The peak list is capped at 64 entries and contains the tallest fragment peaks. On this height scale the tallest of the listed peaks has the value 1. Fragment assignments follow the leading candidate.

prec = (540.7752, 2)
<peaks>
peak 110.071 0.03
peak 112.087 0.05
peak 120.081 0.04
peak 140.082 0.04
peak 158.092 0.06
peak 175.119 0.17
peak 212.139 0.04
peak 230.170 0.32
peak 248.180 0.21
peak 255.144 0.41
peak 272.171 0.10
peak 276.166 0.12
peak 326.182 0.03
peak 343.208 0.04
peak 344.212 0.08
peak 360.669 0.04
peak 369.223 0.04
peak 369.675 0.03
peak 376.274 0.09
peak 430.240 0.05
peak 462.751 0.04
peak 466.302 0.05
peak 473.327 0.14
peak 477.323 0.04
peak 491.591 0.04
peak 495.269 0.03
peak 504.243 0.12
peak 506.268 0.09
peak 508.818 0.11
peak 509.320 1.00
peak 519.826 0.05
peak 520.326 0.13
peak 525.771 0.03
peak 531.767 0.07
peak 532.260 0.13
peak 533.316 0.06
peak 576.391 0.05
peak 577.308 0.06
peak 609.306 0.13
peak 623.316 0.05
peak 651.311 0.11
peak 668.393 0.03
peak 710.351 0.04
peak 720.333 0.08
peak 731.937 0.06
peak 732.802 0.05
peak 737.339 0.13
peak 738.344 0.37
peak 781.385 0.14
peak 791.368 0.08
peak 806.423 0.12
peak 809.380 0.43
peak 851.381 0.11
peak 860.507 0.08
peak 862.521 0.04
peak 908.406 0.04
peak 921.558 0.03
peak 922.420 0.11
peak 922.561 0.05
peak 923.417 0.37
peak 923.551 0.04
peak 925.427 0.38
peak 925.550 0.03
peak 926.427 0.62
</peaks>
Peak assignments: {"y1": 175.119, "y2": 272.171, "y3": 343.208, "y4": 430.240, "y5": 577.308, "y6": 737.339, "b1": 344.212, "b2": 504.243, "b3": 651.311, "b4": 738.344, "b5": 809.380, "y1-NH3": 158.092, "y2-NH3": 255.144, "y3-NH3": 326.182, "b4-H2O": 720.333, "b5-H2O": 791.368, "a3": 623.316, "a4": 710.351, "a5": 781.385, "precursor-H2O^2": 531.767, "precursor-NH3^2": 532.260, "immonium R-NH3": 112.087, "immonium F": 120.081, "tag ion": 230.170}
What it could be:
* (tmt)-NC(cam)FSAPR (99%)
Mods: a TMT 6/10/11-plex tag on the N-terminus and carbamidomethylation on C2; Elemental formula: C43[13C]4H74N13[15N]O13S; Theoretical neutral mass: 1079.5385 Da; Error: -2.5 ppm; Share of listed intensity explained: 40%; Backbone bonds with an ion: 6 of 6; Source protein: SET domain-containing protein (CTHT_0055420, G0SC03); Organism: Chaetomium thermophilum; Measured neutral mass: 1079.536 Da; Residues whose order the peaks leave open: none

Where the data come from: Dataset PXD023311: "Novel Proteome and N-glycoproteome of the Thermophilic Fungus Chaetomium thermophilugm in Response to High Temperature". The sample comes from Thermochaetoides thermophila. Experimental condition: strain: CGMCC 3.17990; material: mycelium; medium: CCM medium; time: 3 days growth; temperature: 30, 50 and 55 °C mixed in one TMT set; fraction: 16. The protein sample was treated with trypsin for digestion. These are HCD spectra acquired on Q Exactive Plus.